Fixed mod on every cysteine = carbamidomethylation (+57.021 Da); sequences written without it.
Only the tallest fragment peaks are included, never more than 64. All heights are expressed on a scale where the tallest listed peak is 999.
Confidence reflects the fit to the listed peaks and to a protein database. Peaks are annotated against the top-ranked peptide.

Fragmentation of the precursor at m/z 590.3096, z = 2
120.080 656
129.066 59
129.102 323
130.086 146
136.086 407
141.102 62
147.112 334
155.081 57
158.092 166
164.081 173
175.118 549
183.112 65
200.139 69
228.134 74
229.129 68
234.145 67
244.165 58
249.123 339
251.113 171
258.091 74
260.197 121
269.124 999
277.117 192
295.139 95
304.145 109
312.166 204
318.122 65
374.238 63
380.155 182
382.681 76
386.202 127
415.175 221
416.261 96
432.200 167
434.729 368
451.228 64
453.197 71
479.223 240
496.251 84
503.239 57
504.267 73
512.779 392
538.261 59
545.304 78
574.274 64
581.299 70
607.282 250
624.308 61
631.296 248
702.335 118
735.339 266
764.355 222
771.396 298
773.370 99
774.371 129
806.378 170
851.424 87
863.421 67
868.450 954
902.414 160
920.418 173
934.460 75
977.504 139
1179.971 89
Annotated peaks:
y1	147.112
y2	260.197
y3	374.238
b1	164.081
b2	251.113
b3	380.155
b4	479.223
b5	607.282
b5 2+	304.145
b6	735.339
b7	806.378
b8	920.418
y1-H2O	129.102
y1-NH3	130.086
b5-H2O 2+	295.139
b8-H2O	902.414
a1	136.086
a4	451.228
precursor-H2O 2+	581.299
Plausible peptides:
- (+26)-HSEVQQANLK, probability 80%
- anything else, probability 20%
Precursor neutral mass: 1178.605 Da

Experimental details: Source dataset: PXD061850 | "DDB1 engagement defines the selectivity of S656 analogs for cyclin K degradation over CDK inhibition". Taxonomy: Homo sapiens. The sample: strain: OCI-AML5; material: cells. Digested with trypsin. Precursors were fragmented using HCD; instrument: Q Exactive HF.